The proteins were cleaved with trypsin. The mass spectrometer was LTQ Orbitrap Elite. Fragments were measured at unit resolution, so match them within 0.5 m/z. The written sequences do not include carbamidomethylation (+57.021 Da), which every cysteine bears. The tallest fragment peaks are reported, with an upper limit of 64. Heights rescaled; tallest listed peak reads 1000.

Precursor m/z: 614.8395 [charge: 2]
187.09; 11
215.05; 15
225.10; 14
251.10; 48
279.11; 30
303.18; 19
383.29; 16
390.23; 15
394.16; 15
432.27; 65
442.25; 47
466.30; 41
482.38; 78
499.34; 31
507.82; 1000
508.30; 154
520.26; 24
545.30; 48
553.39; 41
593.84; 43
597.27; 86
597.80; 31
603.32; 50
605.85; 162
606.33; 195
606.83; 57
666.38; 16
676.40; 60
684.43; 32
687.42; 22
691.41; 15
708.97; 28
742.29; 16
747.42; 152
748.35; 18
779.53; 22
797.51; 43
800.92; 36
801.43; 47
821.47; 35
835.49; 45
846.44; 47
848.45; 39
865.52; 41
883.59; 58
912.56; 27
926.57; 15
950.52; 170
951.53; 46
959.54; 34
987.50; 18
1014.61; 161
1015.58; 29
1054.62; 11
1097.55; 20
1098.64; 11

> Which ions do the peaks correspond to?
303.18 y2 +QR, 432.27 y3 +E, 545.30 y4 +L, 676.40 y5 +M, 747.42 y6 +A, 846.44 y7 +V, 1014.61 y9 +PA, 507.82 y9 2+, 383.29 b4, 482.38 b5 +V, 553.39 b6 +A, 684.43 b7 +M, 797.51 b8 +L, 926.57 b9 +E, 1054.62 b10 +Q, 666.38 b7-H2O, 779.53 b8-H2O, 605.85 precursor-H2O 2+, 748.35 y6 isotope, 1015.58 y9 isotope

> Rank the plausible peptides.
{"TLPAVAMLEQR": 0.99}

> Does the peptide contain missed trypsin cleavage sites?
No missed cleavages.